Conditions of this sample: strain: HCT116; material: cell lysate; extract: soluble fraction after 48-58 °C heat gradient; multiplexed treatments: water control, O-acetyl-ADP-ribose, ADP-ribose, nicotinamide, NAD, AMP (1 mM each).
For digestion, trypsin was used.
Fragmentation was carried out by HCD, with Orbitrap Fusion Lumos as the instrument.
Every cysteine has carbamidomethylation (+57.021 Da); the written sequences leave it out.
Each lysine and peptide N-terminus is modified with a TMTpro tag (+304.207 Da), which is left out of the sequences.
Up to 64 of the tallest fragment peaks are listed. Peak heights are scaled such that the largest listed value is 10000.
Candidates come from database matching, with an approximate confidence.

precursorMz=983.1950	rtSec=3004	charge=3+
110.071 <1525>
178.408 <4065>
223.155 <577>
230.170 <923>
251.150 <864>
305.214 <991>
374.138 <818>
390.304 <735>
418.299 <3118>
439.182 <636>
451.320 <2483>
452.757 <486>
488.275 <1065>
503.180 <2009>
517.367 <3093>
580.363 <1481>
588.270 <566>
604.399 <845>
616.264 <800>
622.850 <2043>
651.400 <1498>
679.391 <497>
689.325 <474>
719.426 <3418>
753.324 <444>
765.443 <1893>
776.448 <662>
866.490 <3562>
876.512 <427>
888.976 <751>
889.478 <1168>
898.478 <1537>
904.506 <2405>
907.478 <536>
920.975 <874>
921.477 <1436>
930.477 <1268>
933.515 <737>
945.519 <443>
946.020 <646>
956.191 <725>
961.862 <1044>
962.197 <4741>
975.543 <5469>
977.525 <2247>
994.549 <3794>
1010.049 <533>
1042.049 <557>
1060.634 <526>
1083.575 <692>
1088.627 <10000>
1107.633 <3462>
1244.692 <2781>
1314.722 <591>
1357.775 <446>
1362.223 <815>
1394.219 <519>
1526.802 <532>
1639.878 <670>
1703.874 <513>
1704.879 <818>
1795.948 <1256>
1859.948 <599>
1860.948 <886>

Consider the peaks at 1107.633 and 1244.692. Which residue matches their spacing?
Here the gap is 137.059, a match for histidine (H) with its residue mass of 137.059.

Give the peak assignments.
{"y1+": 451.320, "y2+": 580.363, "y3+": 651.400, "y4+": 765.443, "y5+": 866.490, "y6+": 994.549, "y7+": 1107.633, "y8+": 1244.692, "y8++": 622.850, "y9+": 1357.775, "y9++": 679.391, "y13+": 1859.948, "y13++": 930.477, "b1+": 418.299, "b2+": 517.367, "b3+": 604.399, "b4+": 719.426, "b5+": 776.448, "b6+": 904.506, "b7+": 975.543, "b8+": 1088.627, "b10+": 1314.722, "b13+": 1703.874, "b14++": 920.975, "b15++": 977.525, "y13-CH4SO+": 1795.948, "y13-CH4SO++": 898.478, "y13-H2O++": 921.477, "b12-CH4SO+": 1526.802, "b13-CH4SO+": 1639.878, "a1+": 390.304, "a6+": 876.512, "a8+": 1060.634, "p-CH4SO+++": 961.862, "IH-CO internal": 223.155, "IH internal": 251.150, "PEM(ox) internal": 374.138, "PEM(ox)E internal": 503.180, "PEM(ox)EI internal": 616.264, "PEM(ox)EIH internal": 753.324, "imm. H": 110.071, "tag ion": 305.214, "b13+ isotope": 1704.879, "y13+ isotope": 1860.948}

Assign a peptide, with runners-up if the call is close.
LVSDGQALPEM(ox)EIHLQTNAEK (high)

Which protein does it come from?
Heat shock protein 75 kDa, mitochondrial (TRAP1, Q12931), residues 131 to 151.

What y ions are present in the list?
y1, y2, y3, y4, y5, y6, y7, y8, y9 and y13.

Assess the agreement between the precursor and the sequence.
Error in ppm: +0.5 (calculated m/z 983.1945).

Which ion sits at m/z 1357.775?
That peak, m/z 1357.775, is y9+: the last 9 residues (IHLQTNAEK), charge 1+.